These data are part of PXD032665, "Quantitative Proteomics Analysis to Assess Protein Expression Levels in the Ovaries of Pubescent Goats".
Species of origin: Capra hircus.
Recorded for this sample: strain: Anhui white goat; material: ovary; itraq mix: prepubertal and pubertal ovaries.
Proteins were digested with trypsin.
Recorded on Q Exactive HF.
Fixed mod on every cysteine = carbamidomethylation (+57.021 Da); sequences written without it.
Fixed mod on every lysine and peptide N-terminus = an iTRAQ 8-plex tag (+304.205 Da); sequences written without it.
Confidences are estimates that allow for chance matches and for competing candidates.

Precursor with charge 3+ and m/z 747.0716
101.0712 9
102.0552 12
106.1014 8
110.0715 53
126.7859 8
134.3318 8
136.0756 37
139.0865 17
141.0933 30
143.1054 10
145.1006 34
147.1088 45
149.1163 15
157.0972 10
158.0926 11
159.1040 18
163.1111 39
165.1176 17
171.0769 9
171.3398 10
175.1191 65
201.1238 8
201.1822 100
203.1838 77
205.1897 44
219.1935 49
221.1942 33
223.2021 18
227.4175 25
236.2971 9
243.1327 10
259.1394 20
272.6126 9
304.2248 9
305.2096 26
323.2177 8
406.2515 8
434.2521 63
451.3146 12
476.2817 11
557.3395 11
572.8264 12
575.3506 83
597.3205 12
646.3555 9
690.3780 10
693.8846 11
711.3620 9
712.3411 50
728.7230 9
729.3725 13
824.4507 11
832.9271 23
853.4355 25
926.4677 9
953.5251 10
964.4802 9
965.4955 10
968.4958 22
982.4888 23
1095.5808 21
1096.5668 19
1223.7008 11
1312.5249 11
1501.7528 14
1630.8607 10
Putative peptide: EYDKLEYDVTVTR (0.99)
Elemental formula: C86[13C]14H159N23[15N]2O32
Calculated monoisotopic mass: 2238.1993 Da
Bond coverage: 10 of 12
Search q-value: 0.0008
Measured neutral mass: 2238.193 Da
Matched peaks: 102.0552: imm. E, 136.0756: imm. Y, 158.0926: y1-NH3, 175.1191: y1, 259.1394: y2-NH3, 305.2096: tag ion, 434.2521: b1, 476.2817: y4, 557.3395: y5-H2O, 572.8264: b4^2, 575.3506: y5, 597.3205: b2, 690.3780: y6, 693.8846: b6^2, 712.3411: b3, 832.9271: b8^2, 853.4355: y7, 964.4802: y8-H2O, 982.4888: y8, 1095.5808: y9